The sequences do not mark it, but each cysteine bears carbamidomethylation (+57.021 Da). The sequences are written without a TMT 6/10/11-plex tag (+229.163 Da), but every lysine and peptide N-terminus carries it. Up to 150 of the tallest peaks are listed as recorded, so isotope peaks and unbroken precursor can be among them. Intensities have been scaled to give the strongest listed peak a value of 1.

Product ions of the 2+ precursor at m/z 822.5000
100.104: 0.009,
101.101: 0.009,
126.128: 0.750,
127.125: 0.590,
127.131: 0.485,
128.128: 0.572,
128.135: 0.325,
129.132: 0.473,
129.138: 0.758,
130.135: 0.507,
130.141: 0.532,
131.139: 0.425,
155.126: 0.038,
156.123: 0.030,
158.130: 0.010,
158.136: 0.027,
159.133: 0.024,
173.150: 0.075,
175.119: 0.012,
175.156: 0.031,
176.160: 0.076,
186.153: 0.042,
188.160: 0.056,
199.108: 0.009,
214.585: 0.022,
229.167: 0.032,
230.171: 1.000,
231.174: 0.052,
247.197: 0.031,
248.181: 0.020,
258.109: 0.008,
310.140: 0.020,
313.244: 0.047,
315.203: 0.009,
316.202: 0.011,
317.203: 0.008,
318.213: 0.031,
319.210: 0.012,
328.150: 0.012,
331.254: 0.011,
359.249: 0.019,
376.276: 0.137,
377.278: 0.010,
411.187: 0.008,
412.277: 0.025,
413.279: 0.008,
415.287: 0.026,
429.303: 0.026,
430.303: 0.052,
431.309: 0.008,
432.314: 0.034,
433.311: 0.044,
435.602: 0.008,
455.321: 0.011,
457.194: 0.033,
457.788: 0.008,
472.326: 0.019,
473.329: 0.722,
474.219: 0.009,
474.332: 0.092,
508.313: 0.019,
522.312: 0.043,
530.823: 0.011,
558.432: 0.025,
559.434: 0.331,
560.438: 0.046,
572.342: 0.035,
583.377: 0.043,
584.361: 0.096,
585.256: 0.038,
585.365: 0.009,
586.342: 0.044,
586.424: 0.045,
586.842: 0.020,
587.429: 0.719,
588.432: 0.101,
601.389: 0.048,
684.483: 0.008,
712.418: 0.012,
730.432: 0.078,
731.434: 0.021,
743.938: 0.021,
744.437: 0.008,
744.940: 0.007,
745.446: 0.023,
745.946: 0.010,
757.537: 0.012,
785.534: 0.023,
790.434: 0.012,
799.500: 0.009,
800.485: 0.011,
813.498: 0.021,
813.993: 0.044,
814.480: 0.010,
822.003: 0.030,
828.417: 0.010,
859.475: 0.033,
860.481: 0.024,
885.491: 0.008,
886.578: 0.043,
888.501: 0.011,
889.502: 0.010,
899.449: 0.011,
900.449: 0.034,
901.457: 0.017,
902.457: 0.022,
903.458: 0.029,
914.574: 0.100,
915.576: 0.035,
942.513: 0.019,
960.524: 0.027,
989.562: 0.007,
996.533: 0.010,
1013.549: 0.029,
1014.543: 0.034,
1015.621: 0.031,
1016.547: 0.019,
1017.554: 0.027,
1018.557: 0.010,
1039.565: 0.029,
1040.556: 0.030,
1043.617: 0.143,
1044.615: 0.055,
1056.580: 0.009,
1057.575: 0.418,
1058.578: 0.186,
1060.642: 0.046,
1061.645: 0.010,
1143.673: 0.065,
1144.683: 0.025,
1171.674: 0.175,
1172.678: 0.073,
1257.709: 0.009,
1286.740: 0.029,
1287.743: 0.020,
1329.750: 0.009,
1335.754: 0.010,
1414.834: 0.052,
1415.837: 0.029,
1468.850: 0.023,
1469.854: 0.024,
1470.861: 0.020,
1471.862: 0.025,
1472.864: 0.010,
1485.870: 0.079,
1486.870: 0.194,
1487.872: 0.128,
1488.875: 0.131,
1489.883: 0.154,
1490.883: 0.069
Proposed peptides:
1. KPTEEQPK: 0.99
Modifications: only the fixed ones; Molecular formula: C65[13C]12H129N14[15N]3O21; Calculated mass: 1642.9863 Da; Precursor mass error: -0.5 ppm; Share of listed intensity explained: 81%; Bond coverage: 7 of 7; Protein match: Triadin (Trdn, E9Q9K5); Organism: Mus musculus; Observed mass: 1642.985 Da; Residues the ladder does not order: none
Identified fragments: y(1) = 376.276, y(2) = 473.329, y(3) = 601.389, y(4) = 730.432, y(5) = 859.475, y(6) = 960.524, y(7) = 1057.575, b(1) = 587.429, b(2) = 684.483, b(3) = 785.534, b(4) = 914.574, b(4)++ = 457.788, b(5) = 1043.617, b(5)++ = 522.312, b(6) = 1171.674, b(6)++ = 586.342, y(1)-NH3 = 359.249, y(2)-H2O = 455.321, y(3)-H2O = 583.377, y(3)-NH3 = 584.361, y(4)-H2O = 712.418, y(6)-H2O = 942.513, y(7)-H2O = 1039.565, y(7)-NH3 = 1040.556, a(1) = 559.434, a(3) = 757.537, a(4) = 886.578, a(5) = 1015.621, a(6) = 1143.673, precursor-H2O++ = 813.498, precursor-NH3++ = 813.993, PT internal = 199.108, EQ internal = 258.109, PTE-H2O internal = 310.140, PTE internal = 328.150, PTEE internal = 457.194, PTEEQ internal = 585.256, tag ion = 230.171, reporter ion = 126.128, reporter ion = 127.125, reporter ion = 127.131, reporter ion = 128.128, reporter ion = 128.135, reporter ion = 129.132, reporter ion = 129.138, reporter ion = 130.135, reporter ion = 130.141, reporter ion = 131.139, tag ion isotope = 231.174, y(1) isotope = 377.278, y(2) isotope = 474.332, a(1) isotope = 560.438, y(3)-NH3 isotope = 585.365, b(6)++ isotope = 586.842, b(1) isotope = 588.432, y(4) isotope = 731.434, y(5) isotope = 860.481, b(4) isotope = 915.576, b(5) isotope = 1044.615, y(7) isotope = 1058.578, a(6) isotope = 1144.683, b(6) isotope = 1172.678

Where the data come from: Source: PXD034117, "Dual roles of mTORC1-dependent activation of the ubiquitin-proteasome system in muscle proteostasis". Material from Mus musculus was analysed. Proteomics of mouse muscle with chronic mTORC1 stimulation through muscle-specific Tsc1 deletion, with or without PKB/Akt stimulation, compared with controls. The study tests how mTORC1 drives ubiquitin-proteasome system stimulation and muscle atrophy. The sample: material: skeletal muscle. Digestion was done with trypsin. Acquisition was done on Q Exactive HF.